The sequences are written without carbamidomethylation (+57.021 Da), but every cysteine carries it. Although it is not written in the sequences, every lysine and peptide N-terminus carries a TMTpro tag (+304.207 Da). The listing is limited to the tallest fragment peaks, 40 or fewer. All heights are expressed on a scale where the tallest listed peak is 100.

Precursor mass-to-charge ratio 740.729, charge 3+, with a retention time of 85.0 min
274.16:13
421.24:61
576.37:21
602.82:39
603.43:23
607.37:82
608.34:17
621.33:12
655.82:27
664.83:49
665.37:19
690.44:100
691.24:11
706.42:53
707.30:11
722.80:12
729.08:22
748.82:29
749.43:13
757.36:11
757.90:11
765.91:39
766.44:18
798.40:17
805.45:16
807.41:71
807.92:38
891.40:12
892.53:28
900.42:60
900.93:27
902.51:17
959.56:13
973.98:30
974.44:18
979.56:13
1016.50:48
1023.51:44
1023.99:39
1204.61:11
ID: ATVNPDGGPQSSVVWFVR [99%]
Modified residues: only the fixed ones; Calculated mass: 2219.1660 Da; Matched intensity: 80%; Bond coverage: 13 of 17; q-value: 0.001; Protein: Putative oxidoreductase (KY5_6139, A0A291QI11); Measured neutral mass: 2219.165 Da; Specificity: one end was not made by the enzyme; Residues whose order the peaks leave open: A1-V3, P5-D6, P9-Q10
Assigned peaks: 274.16 (y2), 421.24 (y3), 576.37 (b3), 602.82 (y10++), 607.37 (y4), 608.34 (y4 iso1), 621.33 (b10++), 655.82 (b11-H2O++), 664.83 (b11++), 690.44 (b4), 691.24 (b4 iso1), 706.42 (y5), 707.30 (y5 iso1), 748.82 (b13-H2O++), 757.90 (b13++), 765.91 (y14++), 798.40 (b14-H2O++), 805.45 (y6), 807.41 (b14++), 891.40 (b15-H2O++), 892.53 (y7), 900.42 (b15++), 902.51 (b6), 959.56 (b7), 973.98 (b16++), 979.56 (y8), 1016.50 (b8), 1023.51 (b17++), 1204.61 (y10)

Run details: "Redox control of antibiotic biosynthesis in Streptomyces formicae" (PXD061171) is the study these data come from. Sample organism: Streptomyces formicae. Recorded for this sample: material: whole-cell biomass; medium: SFM agar; time: 5 days growth. Cleavage enzyme: trypsin. For these measurements the instrument was Orbitrap Eclipse and fragmentation was done by CID. Fragments were measured at unit resolution, so match them within 0.5 m/z.